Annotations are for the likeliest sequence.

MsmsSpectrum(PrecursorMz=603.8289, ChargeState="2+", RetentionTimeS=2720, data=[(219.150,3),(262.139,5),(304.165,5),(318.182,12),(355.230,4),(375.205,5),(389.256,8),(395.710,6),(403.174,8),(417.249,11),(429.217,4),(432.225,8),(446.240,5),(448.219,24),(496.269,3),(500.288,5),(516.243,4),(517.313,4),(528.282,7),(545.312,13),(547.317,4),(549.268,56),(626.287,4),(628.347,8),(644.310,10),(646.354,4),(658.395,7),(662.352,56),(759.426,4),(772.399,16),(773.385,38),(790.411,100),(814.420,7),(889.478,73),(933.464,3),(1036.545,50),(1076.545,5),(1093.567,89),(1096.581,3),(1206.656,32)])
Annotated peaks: y(2)+ 262.139 | y(3)+ 448.219 | y(4)+ 549.268 | y(5)+ 662.352 | y(6)+ 790.411 | y(6)++ 395.710 | y(7)+ 889.478 | y(8)+ 1036.545 | y(9)+ 1093.567 | b(3)+ 318.182 | b(4)+ 417.249 | b(5)+ 545.312 | b(6)+ 658.395 | y(6)-H2O+ 772.399 | y(6)-NH3+ 773.385 | y(9)-NH3+ 1076.545 | b(5)-NH3+ 528.282 | a(4)+ 389.256 | a(5)+ 517.313 | precursor+ 1206.656 | internal GFV 304.165 | internal FVQ 375.205 | internal GFVQ 432.225 | internal LTWD 516.243
Possible identities:
* IGFVQLTWDK | almost certain
Chemical formula: C58H87N13O15
Theoretical neutral mass: 1205.6445 Da
Explained intensity: 89%
Bond coverage: 8 of 9
Organism: Flavobacterium johnsoniae
Neutral mass: 1205.643 Da
Order taken from the database: D9-K10

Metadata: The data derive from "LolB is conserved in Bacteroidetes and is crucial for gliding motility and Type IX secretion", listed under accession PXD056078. The sample derives from Flavobacterium johnsoniae. Peptides were generated by digestion with trypsin. Acquired on timsTOF Pro.